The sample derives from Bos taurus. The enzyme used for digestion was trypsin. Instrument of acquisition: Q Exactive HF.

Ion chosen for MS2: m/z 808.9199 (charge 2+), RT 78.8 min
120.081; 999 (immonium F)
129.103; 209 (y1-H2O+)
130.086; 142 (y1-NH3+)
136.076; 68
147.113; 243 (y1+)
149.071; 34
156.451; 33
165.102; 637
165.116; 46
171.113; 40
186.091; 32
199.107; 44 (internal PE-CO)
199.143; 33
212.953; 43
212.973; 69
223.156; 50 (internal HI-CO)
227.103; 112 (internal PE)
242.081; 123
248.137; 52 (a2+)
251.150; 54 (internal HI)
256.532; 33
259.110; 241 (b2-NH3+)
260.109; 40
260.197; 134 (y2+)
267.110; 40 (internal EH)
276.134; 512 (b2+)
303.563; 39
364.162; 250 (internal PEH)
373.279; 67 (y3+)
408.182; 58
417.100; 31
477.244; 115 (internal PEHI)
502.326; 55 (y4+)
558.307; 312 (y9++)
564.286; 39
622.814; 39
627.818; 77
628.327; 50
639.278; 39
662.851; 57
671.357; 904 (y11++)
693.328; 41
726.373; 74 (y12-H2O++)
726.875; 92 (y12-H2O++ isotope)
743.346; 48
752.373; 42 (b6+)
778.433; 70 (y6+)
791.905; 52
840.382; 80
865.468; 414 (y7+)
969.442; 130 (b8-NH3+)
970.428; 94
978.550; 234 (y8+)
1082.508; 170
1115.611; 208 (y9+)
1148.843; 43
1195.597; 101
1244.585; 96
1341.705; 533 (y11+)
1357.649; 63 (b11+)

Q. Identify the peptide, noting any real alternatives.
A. FQPEHISFEELLK
Estimated probability: 99%

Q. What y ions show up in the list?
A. y1, y2, y3, y4, y6, y7, y8, y9 and y11.

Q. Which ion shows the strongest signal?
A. Ion: immonium F. m/z: 120.081. Corresponds to the immonium ion of phenylalanine.

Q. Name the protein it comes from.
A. Mitochondrial peptide methionine sulfoxide reductase (MSRA, P54149), residues 121 to 133.

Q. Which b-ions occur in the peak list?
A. b2, b6 and b11.